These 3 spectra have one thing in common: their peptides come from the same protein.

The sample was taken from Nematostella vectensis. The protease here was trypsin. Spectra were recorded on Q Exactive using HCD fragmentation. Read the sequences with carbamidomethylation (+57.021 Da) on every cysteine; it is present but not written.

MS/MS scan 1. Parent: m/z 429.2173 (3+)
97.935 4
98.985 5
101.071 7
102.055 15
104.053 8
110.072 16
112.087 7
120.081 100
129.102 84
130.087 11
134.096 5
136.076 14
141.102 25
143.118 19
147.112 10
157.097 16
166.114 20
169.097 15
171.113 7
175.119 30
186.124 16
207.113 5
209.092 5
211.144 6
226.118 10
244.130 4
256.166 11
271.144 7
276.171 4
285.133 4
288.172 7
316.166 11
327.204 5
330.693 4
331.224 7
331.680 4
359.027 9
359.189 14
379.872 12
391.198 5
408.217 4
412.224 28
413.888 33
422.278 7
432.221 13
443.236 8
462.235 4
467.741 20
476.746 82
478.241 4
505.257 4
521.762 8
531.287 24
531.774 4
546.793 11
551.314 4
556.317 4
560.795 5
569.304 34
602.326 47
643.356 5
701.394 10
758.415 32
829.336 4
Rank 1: DKFSEQEFKK [confident, 99%]
What each peak is:
97.935 4 unassigned
98.985 5 unassigned
101.071 7 immonium Q
102.055 15 immonium E
104.053 8 unassigned
110.072 16 unassigned
112.087 7 unassigned
120.081 100 immonium F
129.102 84 y(1)-H2O
130.087 11 y(1)-NH3
134.096 5 unassigned
136.076 14 unassigned
141.102 25 unassigned
143.118 19 unassigned
147.112 10 y(1)
157.097 16 unassigned
166.114 20 unassigned
169.097 15 unassigned
171.113 7 unassigned
175.119 30 unassigned
186.124 16 unassigned
207.113 5 unassigned
209.092 5 unassigned
211.144 6 unassigned
226.118 10 b(2)-H2O
244.130 4 b(2)
256.166 11 unassigned
271.144 7 unassigned
276.171 4 unassigned
285.133 4 unassigned
288.172 7 unassigned
316.166 11 unassigned
327.204 5 unassigned
330.693 4 unassigned
331.224 7 unassigned
331.680 4 y(5)-NH3 2+
359.027 9 unassigned
359.189 14 unassigned
379.872 12 unassigned
391.198 5 b(3)
408.217 4 unassigned
412.224 28 unassigned
413.888 33 unassigned
422.278 7 y(3)
432.221 13 unassigned
443.236 8 unassigned
462.235 4 unassigned
467.741 20 unassigned
476.746 82 unassigned
478.241 4 unassigned
505.257 4 unassigned
521.762 8 y(8) 2+
531.287 24 unassigned
531.774 4 unassigned
546.793 11 unassigned
551.314 4 y(4)
556.317 4 unassigned
560.795 5 unassigned
569.304 34 unassigned
602.326 47 unassigned
643.356 5 unassigned
701.394 10 unassigned
758.415 32 unassigned
829.336 4 unassigned
Likely also present: VGVAVQER [z=2] - b(2) 157.10, y(1) 175.12, b(3) 256.17, b(4) 327.20, y(3) 432.22, y(4) 531.29, y(5) 602.33, y(6) 701.39, y(7) 758.42

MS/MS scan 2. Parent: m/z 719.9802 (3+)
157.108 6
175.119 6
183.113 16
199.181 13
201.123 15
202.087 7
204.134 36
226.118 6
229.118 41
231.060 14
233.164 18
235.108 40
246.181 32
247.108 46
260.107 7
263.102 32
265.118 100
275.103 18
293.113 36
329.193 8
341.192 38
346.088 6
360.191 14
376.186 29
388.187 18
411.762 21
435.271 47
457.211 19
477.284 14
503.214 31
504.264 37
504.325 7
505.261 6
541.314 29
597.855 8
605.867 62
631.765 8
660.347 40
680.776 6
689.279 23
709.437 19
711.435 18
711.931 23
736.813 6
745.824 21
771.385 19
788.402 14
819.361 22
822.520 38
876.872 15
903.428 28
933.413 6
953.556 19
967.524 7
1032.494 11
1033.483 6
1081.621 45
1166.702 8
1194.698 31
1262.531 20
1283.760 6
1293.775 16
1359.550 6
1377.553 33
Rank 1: EYLDFLDDDEDQGVYHGK [confident, 99%]
What each peak is:
157.108 6 unassigned
175.119 6 unassigned
183.113 16 unassigned
199.181 13 unassigned
201.123 15 internal LD-CO
202.087 7 unassigned
204.134 36 y(2)
226.118 6 unassigned
229.118 41 internal LD
231.060 14 internal DD
233.164 18 unassigned
235.108 40 internal DF-CO
246.181 32 unassigned
247.108 46 unassigned
260.107 7 unassigned
263.102 32 internal DF
265.118 100 a(2)
275.103 18 b(2)-H2O
293.113 36 b(2)
329.193 8 unassigned
341.192 38 y(3)
346.088 6 internal DDD
360.191 14 unassigned
376.186 29 internal LDF
388.187 18 b(3)-H2O
411.762 21 unassigned
435.271 47 unassigned
457.211 19 unassigned
477.284 14 unassigned
503.214 31 b(4)-H2O
504.264 37 y(4)
504.325 7 unassigned
505.261 6 unassigned
541.314 29 unassigned
597.855 8 unassigned
605.867 62 unassigned
631.765 8 y(11) 2+
660.347 40 y(6)
680.776 6 y(12)-NH3 2+
689.279 23 y(12) 2+
709.437 19 unassigned
711.435 18 unassigned
711.931 23 unassigned
736.813 6 y(13)-H2O 2+
745.824 21 y(13) 2+
771.385 19 y(7)-NH3
788.402 14 y(7)
819.361 22 y(14) 2+
822.520 38 unassigned
876.872 15 y(15) 2+
903.428 28 y(8)
933.413 6 y(16) 2+
953.556 19 unassigned
967.524 7 unassigned
1032.494 11 unassigned
1033.483 6 unassigned
1081.621 45 unassigned
1166.702 8 unassigned
1194.698 31 unassigned
1262.531 20 y(11)
1283.760 6 unassigned
1293.775 16 unassigned
1359.550 6 y(12)-H2O
1377.553 33 y(12)

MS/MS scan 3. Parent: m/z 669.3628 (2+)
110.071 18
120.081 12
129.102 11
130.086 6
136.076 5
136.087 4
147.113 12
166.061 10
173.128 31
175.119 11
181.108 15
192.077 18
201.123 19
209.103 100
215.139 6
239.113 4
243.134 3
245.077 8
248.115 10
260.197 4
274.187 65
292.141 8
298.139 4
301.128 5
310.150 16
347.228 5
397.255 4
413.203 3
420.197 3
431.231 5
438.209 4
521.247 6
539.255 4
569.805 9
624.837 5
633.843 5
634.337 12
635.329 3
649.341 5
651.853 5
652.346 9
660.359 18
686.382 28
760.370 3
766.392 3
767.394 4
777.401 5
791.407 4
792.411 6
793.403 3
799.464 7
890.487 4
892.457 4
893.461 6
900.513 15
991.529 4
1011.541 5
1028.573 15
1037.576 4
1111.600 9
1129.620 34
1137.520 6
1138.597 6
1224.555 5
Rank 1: AHTQTLPLSDVR [confident, 99%]
What each peak is:
110.071 18 immonium H
120.081 12 unassigned
129.102 11 unassigned
130.086 6 unassigned
136.076 5 unassigned
136.087 4 unassigned
147.113 12 unassigned
166.061 10 unassigned
173.128 31 internal LS-CO
175.119 11 y(1)
181.108 15 a(2)
192.077 18 unassigned
201.123 19 internal LS
209.103 100 b(2)
215.139 6 internal TL
239.113 4 internal HT
243.134 3 unassigned
245.077 8 unassigned
248.115 10 unassigned
260.197 4 unassigned
274.187 65 y(2)
292.141 8 b(3)-H2O
298.139 4 unassigned
301.128 5 unassigned
310.150 16 b(3)
347.228 5 unassigned
397.255 4 unassigned
413.203 3 internal PLSD
420.197 3 b(4)-H2O
431.231 5 unassigned
438.209 4 b(4)
521.247 6 b(5)-H2O
539.255 4 b(5)
569.805 9 unassigned
624.837 5 y(11)-H2O 2+
633.843 5 y(11) 2+
634.337 12 unassigned
635.329 3 unassigned
649.341 5 unassigned
651.853 5 unassigned
652.346 9 b(6)
660.359 18 precursor-H2O 2+
686.382 28 y(6)
760.370 3 unassigned
766.392 3 unassigned
767.394 4 unassigned
777.401 5 unassigned
791.407 4 unassigned
792.411 6 unassigned
793.403 3 unassigned
799.464 7 y(7)
890.487 4 unassigned
892.457 4 unassigned
893.461 6 unassigned
900.513 15 y(8)
991.529 4 unassigned
1011.541 5 y(9)-NH3
1028.573 15 y(9)
1037.576 4 unassigned
1111.600 9 y(10)-H2O
1129.620 34 y(10)
1137.520 6 unassigned
1138.597 6 unassigned
1224.555 5 unassigned

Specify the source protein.
DNA replication licensing factor MCM3 (NEMVEDRAFT_v1g215383, A7SPE9).

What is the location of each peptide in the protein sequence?
EYLDFLDDDEDQGVYHGK (15-32), AHTQTLPLSDVR (734-745), DKFSEQEFKK (755-764).

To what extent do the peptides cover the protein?
40 of its 785 residues (5%).